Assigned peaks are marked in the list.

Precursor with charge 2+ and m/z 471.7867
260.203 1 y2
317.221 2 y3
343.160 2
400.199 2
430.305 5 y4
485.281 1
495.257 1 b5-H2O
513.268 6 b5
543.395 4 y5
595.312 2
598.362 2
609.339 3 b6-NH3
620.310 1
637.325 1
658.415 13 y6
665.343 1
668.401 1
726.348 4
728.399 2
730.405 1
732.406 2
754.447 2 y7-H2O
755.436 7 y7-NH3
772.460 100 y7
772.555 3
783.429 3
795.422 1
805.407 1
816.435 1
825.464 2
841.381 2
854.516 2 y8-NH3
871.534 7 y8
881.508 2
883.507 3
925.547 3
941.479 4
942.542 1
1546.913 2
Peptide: AVNDLIGIK, probability 0.99
Molecular formula: C42H75N11O13 | Mass error: +4.5 ppm | Backbone bonds with an ion: 7 of 8 | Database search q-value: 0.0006 | Neutral mass: 941.559 Da | Residues whose order the peaks leave open: I8-K9

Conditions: Source species: Phytophthora nicotianae. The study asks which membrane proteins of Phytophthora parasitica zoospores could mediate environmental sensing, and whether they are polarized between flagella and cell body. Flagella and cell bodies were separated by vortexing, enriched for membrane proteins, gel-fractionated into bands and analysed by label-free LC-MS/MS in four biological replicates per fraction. Conditions of this sample: material: zoospore flagella membrane fraction; time: zoospore stage; medium: V8 liquid medium, then 2% water agar for 7 days, zoospores released in water; extract: membrane-enriched (Mem-PER), SDS-PAGE gel band in-gel tryptic digest. Enzyme used for proteolysis: trypsin. Source instrument: timsTOF Pro.